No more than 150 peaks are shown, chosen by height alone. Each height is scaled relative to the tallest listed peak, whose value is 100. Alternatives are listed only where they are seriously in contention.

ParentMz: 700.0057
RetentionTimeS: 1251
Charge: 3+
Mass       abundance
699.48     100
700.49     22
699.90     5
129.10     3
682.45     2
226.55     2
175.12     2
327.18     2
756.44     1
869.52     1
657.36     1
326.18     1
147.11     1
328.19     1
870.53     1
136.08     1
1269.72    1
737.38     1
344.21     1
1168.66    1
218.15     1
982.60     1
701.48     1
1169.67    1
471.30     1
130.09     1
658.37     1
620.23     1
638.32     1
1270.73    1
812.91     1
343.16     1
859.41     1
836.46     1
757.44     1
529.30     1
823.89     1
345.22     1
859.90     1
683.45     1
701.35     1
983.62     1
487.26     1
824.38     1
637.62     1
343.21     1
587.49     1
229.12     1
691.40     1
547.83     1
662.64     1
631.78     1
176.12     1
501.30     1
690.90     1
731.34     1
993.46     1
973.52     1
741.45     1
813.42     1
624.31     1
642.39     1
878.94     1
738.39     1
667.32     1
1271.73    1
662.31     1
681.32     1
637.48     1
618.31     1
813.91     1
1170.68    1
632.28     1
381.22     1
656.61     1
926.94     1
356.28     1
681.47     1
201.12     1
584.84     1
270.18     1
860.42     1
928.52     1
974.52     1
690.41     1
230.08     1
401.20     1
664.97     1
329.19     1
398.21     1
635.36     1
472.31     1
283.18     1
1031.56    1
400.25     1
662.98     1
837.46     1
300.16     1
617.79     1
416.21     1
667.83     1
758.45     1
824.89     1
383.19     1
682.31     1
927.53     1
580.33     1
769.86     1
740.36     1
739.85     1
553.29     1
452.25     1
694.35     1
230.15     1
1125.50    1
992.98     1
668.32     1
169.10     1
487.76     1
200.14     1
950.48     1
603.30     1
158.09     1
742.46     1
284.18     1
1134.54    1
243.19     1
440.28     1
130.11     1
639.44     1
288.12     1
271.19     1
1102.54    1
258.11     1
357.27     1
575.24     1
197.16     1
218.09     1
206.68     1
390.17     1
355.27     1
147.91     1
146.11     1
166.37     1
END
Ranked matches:
* IDNMKEQHEHVVGEAYAK - firm, 99%
PTMs: none | Monoisotopic mass: 2096.9949 Da | Explained intensity: 9% | Protein: DAK2 domain fusion protein YloV (Ferpe_0055, H9U9M4) | Taxon: Fervidobacterium pennivorans | Observed mass: 2096.995 Da
Assigned peaks:
147.11: y1
218.15: y2
381.22: y3
452.25: y4
638.32: y6
737.38: y7
836.46: y8
973.52: y9
487.26: y9++
1102.54: y10
812.91: y14++
992.98: y17++
662.31: y17+++
229.12: b2
343.16: b3
731.34: b6
859.41: b7
1125.50: b9
631.78: b10++
681.32: b11++
823.89: b14++
129.10: y1-H2O
130.09: y1-NH3
200.14: y2-H2O
739.85: y13-H2O++
740.36: y13-NH3++
926.94: y16-NH3++
201.12: a2
258.11: internal GEA
136.08: imm(Y)
130.11: y1-H2O M+1
487.76: y9++ M+1
632.28: b10++ M+1
662.64: y17+++ M+1
662.98: y17+++ M+2
738.39: y7 M+1
813.42: y14++ M+1
837.46: y8 M+1
974.52: y9 M+1

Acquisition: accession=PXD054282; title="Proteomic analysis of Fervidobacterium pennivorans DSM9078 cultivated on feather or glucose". Sample source (organism): Fervidobacterium pennivorans DSM 9078. Recorded for this sample: strain: DSM 9078; genome: CP003260. The proteins were cleaved with trypsin. MS/MS acquired on Orbitrap Exploris 480.